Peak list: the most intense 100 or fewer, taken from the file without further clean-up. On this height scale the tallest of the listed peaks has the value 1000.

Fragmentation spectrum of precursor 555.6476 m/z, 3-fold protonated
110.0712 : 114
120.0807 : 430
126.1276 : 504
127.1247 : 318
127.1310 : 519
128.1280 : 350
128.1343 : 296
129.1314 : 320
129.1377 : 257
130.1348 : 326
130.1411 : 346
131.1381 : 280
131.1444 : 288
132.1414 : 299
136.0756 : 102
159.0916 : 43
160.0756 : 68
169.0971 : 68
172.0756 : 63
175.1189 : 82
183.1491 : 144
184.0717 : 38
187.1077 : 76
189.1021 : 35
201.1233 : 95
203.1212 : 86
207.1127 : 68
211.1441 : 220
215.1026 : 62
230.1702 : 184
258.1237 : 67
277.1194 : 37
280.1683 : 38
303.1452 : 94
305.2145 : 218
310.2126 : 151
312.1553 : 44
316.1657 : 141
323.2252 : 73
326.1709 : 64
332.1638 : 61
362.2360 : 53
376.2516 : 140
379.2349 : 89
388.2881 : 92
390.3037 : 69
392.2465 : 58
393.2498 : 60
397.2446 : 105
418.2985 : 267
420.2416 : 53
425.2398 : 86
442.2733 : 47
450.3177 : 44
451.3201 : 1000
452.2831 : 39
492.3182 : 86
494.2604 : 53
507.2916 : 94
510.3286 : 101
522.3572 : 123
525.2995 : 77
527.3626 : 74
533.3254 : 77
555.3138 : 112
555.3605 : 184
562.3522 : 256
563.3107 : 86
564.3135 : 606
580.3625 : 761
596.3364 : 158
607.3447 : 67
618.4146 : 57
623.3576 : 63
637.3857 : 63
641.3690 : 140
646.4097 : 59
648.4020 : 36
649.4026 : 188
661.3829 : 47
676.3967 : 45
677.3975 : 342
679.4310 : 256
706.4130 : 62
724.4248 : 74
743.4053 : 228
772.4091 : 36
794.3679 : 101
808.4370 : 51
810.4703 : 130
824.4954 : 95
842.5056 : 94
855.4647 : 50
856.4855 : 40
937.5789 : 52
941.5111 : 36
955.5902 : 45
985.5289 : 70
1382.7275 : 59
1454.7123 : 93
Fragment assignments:
| m/z | ion |
|---|---|
| 451.3201 | y1 +K[TMTpro] |
| 580.3625 | y2 +E |
| 679.4310 | y3 +V |
| 810.4703 | y4 +M |
| 941.5111 | y5 +M |
| 677.3975 | y9++ |
| 215.1026 | b2 +VD |
| 312.1553 | b3 +P |
| 425.2398 | b4 +L |
| 724.4248 | b7 +VSL |
| 855.4647 | b8 +M |
| 562.3522 | y2-H2O |
| 706.4130 | b7-H2O |
| 187.1077 | a2 |
| 397.2446 | a4 |
| 310.2126 | int PLV |
| 326.1709 | int DPL |
| 332.1638 | int SLM |
| 510.3286 | int PLVSL |
| 641.3690 | int PLVSLM |
| 305.2145 | whole tag |
| 126.1276 | reporter |
| 127.1247 | reporter |
| 127.1310 | reporter |
| 128.1280 | reporter |
| 128.1343 | reporter |
| 129.1314 | reporter |
| 129.1377 | reporter |
| 130.1348 | reporter |
| 130.1411 | reporter |
| 131.1381 | reporter |
| 131.1444 | reporter |
| 132.1414 | reporter |
Best hit: VDPLVSLMMVEK[TMTpro] [very strong, 99%]
Modifications: a TMTpro tag on K12; Theoretical neutral mass: 1663.9213 Da; Precursor mass error: -0.2 ppm; Explained intensity: 55%; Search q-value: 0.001

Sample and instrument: The origin of the sample is Mus musculus. Sample details: material: chondrocytes; extract: total protein (unenriched); fraction: 08. Proteins were proteolysed with trypsin. The data come from Orbitrap Fusion Lumos.